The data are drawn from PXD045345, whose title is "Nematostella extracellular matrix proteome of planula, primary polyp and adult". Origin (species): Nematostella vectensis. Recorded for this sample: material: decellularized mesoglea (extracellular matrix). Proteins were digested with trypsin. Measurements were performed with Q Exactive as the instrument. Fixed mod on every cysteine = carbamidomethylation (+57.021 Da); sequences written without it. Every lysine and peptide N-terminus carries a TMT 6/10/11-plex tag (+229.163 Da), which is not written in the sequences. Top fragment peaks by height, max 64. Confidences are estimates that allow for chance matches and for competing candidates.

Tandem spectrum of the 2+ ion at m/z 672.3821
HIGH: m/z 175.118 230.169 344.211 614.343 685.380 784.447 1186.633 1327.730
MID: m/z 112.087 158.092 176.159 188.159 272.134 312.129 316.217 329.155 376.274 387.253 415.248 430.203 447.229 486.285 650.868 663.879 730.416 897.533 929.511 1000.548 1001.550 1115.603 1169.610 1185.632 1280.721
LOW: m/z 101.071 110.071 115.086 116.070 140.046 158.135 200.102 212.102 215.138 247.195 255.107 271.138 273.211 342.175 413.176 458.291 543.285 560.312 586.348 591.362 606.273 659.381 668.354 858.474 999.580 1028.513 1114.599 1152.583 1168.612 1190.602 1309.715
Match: NAAQAVITGNR
Match confidence: 99%
Could also be: none found
Modifications: only the fixed ones | Elemental formula: C53[13C]4H99N18[15N]O18 | Precursor mass error: -1.8 ppm | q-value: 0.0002 | Protein: Cell division cycle 5-related protein (cdc5l, A7SD85) | Position in protein: 604-614 | Order not shown by the fragments: T8-N10
Fragment annotation: 175.118 is y1, 447.229 is y4, 560.312 is y5, 659.381 is y6, 730.416 is y7, 858.474 is y8, 929.511 is y9, 1000.548 is y10, 344.211 is b1, 415.248 is b2, 486.285 is b3, 614.343 is b4, 685.380 is b5, 784.447 is b6, 897.533 is b7, 158.092 is y1-NH3, 272.134 is y2-NH3, 329.155 is y3-NH3, 430.203 is y4-NH3, 543.285 is y5-NH3, 668.354 is b5-NH3, 316.217 is a1, 387.253 is a2, 458.291 is a3, 586.348 is a4, 200.102 is AQ internal, 215.138 is IT internal, 271.138 is AAQ internal, 342.175 is AAQA internal, 101.071 is immonium Q, 112.087 is immonium R-NH3, 230.169 is tag ion